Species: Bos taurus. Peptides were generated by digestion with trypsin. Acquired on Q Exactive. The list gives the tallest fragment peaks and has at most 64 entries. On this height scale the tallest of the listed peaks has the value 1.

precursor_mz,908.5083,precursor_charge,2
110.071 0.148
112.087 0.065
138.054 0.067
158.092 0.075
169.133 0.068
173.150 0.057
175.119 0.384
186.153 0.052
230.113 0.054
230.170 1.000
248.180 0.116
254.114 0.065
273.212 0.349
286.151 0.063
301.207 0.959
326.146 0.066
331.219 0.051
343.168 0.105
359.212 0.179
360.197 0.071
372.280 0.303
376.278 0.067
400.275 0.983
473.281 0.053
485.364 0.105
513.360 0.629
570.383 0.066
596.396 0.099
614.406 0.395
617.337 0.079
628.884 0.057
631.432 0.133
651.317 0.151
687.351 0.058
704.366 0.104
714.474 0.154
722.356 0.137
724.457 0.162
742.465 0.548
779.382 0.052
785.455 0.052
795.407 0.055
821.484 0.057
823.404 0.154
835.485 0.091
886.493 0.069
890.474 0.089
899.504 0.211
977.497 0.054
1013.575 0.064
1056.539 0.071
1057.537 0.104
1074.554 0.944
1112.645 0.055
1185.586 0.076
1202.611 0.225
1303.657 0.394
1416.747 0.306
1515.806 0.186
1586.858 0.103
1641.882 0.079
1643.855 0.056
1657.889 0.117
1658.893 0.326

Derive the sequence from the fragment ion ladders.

Precursor at m/z 908.5083 and 2+, hence neutral mass 1815.002 Da.

The y-ion series, read from the C-terminus, with a start of 19.018 (water plus a proton):
y1 175.119: +156.101 = R
y3 360.197: +185.078 = a gap that may be A + N, or G + Q (this step gives no order)
y4 473.281: +113.084 = L/I
y6 617.337: +144.056 = a gap that may be G + S (this step gives no order)
y7 704.366: +87.029 = S
y9 890.474: +186.108 = a gap that may be S + V (this step gives no order)
y10 977.497: +87.023 = S
y11 1074.554: +97.057 = P
y12 1202.611: +128.057 = Q
y13 1303.657: +101.046 = T
y14 1416.747: +113.090 = L/I
y15 1515.806: +99.059 = V
Last y ion to whole peptide (MH+): 300.20 = A with the terminal +229.16

b ladder as read from the N-terminus, with a proton (1.007) as the base:
b1 301.207: +300.200 = A with the terminal +229.16
b2 400.275: +99.068 = V
b3 513.360: +113.085 = L/I
b4 614.406: +101.046 = T
b5 742.465: +128.059 = Q
b(n) 1013.575: +271.110 = a gap that may be D + R (this step gives no order)
b(n) 1112.645: +99.070 = V
b(n) 1641.882: +529.237 = a gap of unknown composition
What remains between the final b ion and the whole peptide (MH+, less water)? 156.12 = R

b 1013.575 plus y 890.474 differs from the neutral mass plus two protons by 87.03 = S

Reading, N- to C-terminus: (+229.16)-AVLTQPSSVS[gap 144.056]L[gap 185.078]R (unresolved stretches are given as masses). Leu and Ile weigh the same, so both are written L.

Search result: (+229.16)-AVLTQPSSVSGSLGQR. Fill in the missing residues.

144.056: GS, 144.053 by calculation
185.078: GQ, 185.080 by calculation
Calculated mass 1815.005 Da; observed 1815.002 Da.

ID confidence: secure
Peak assignments: immonium R-NH3 (112.087); y1-NH3 (158.092); y1 (175.119); int. TQ (230.113); tag ion (230.170); a1 (273.212); y2-NH3 (286.151); b1 (301.207); y3-NH3 (343.168); y3 (360.197); a2 (372.280); b2 (400.275); y4 (473.281); a3 (485.364); b3 (513.360); b4-H2O (596.396); b4 (614.406); y6 (617.337); y7 (704.366); a5 (714.474); b5-H2O (724.457); b5 (742.465); y9 (890.474); precursor-H2O 2+ (899.504); y10 (977.497); b8 (1013.575); y11-H2O (1056.539); y11-NH3 (1057.537); y11 (1074.554); b9 (1112.645); y12-NH3 (1185.586); y12 (1202.611); y13 (1303.657); y14 (1416.747); y15 (1515.806); b15 (1641.882)